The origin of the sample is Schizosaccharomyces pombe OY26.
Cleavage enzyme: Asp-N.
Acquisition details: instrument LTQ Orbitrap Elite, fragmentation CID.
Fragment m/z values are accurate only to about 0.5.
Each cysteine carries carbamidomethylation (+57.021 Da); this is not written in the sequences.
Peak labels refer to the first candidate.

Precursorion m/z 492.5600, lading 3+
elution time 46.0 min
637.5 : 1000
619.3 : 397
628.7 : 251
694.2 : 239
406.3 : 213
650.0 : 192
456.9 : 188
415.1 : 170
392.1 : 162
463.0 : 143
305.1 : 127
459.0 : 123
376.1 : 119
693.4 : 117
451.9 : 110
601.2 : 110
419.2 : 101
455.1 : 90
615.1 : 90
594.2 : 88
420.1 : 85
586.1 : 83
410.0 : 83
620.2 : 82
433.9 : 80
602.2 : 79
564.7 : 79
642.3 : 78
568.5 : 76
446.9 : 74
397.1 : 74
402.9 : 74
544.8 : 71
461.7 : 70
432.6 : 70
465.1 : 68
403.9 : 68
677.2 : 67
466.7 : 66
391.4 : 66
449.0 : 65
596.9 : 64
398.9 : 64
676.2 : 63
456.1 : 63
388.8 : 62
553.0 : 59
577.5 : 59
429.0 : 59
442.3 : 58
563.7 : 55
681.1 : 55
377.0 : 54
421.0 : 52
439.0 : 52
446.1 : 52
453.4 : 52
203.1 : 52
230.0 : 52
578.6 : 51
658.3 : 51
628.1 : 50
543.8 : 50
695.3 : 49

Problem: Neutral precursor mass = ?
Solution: It is 1474.658 Da, since (m/z − 1.00728) × 3 gives that value.

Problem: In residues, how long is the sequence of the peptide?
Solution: Number of residues: 13.

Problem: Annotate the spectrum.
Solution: [(305.1, "y3 +GTK"), (376.1, "y4 +A"), (619.3, "y6 +EN"), (392.1, "y7 2+ +Y"), (594.2, "y10 2+ +KEF"), (637.5, "y11 2+ +S"), (203.1, "b2 +DS"), (694.2, "b6"), (586.1, "b10 2+"), (615.1, "b11 2+ +G"), (620.2, "y6 M+1"), (695.3, "b6 M+1")]

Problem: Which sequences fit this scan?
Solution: DSSKEFYENAGTK, probability 99%

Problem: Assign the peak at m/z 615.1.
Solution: m/z 615.1 is b11 2+: the first 11 residues (DSSKEFYENAG), charge 2+.

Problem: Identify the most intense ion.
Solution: m/z 637.5 is identified as y11 2+, representing the last 11 residues (SKEFYENAGTK), charge 2+.

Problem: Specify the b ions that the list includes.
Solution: b2, b6, b10 and b11.

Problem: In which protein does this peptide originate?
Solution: Putative monoglyceride lipase (mgl1, O94305), residues 225 to 237.